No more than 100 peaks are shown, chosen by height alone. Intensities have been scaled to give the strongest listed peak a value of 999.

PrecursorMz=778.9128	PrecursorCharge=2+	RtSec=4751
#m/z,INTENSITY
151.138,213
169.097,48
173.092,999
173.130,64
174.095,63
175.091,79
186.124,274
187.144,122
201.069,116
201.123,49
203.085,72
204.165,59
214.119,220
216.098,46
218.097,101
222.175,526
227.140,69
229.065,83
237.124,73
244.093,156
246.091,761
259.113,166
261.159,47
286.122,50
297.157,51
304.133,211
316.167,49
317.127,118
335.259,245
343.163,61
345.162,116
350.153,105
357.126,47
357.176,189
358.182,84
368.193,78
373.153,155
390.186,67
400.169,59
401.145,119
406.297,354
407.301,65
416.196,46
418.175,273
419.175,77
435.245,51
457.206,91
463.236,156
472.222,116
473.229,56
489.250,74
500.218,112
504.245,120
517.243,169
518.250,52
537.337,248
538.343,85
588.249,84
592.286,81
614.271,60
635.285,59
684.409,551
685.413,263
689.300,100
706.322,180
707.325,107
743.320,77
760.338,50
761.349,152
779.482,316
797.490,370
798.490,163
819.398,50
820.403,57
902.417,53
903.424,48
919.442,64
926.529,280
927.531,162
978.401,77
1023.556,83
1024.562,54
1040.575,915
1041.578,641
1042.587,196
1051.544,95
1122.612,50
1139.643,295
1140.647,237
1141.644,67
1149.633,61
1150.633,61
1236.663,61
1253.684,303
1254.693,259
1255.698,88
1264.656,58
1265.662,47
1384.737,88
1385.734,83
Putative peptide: TAMNVNEIFMAIAK[Label:2H(4)]
Estimated confidence: very high
Modifications: a SILAC label on K14; Precursor error: +4.5 ppm; Bonds covered: 12 of 13; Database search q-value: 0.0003; Protein match: Ras-related protein Rab-5C (RAB5C, P51148); Residues: 167-180; Neutral mass: 1555.811 Da
Peak assignments: 151.138 -> y1 +K[Label:2H(4)], 222.175 -> y2 +A, 335.259 -> y3 +I, 406.297 -> y4 +A, 537.337 -> y5 +M, 684.409 -> y6 +F, 797.490 -> y7 +I, 926.529 -> y8 +E, 1040.575 -> y9 +N, 1139.643 -> y10 +V, 1253.684 -> y11 +N, 1384.737 -> y12 +M, 173.092 -> b2 +TA, 304.133 -> b3 +M, 418.175 -> b4 +N, 517.243 -> b5 +V, 760.338 -> b7 +NE, 204.165 -> y2-H2O, 1023.556 -> y9-NH3, 1122.612 -> y10-NH3, 1236.663 -> y11-NH3, 286.122 -> b3-H2O, 400.169 -> b4-H2O, 401.145 -> b4-NH3, 500.218 -> b5-NH3, 489.250 -> a5, 175.091 -> int AM-CO, 186.124 -> int NV-CO, 203.085 -> int AM, 214.119 -> int NV, 216.098 -> int NE-CO, 218.097 -> int MN-CO, 244.093 -> int NE, 246.091 -> int MN, 261.159 -> int IF, 316.167 -> int MAI, 317.127 -> int AMN, 343.163 -> int VNE, 350.153 -> int FMA, 357.176 -> int NEI, 416.196 -> int AMNV, 457.206 -> int NVNE, 463.236 -> int IFMA, 504.245 -> int NEIF, 174.095 -> b2 isotope, 358.182 -> int NEI isotope, 407.301 -> y4 isotope, 419.175 -> b4 isotope, 518.250 -> b5 isotope, 538.343 -> y5 isotope, 685.413 -> y6 isotope, 798.490 -> y7 isotope, 927.531 -> y8 isotope, 1024.562 -> y9-NH3 isotope, 1041.578 -> y9 isotope, 1042.587 -> y9 2nd isotope, 1140.647 -> y10 isotope, 1141.644 -> y10 2nd isotope, 1254.693 -> y11 isotope, 1255.698 -> y11 2nd isotope, 1385.734 -> y12 isotope

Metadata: This sample is of Homo sapiens origin. Peptides were generated by digestion with trypsin. Measured on Q Exactive Plus (HCD).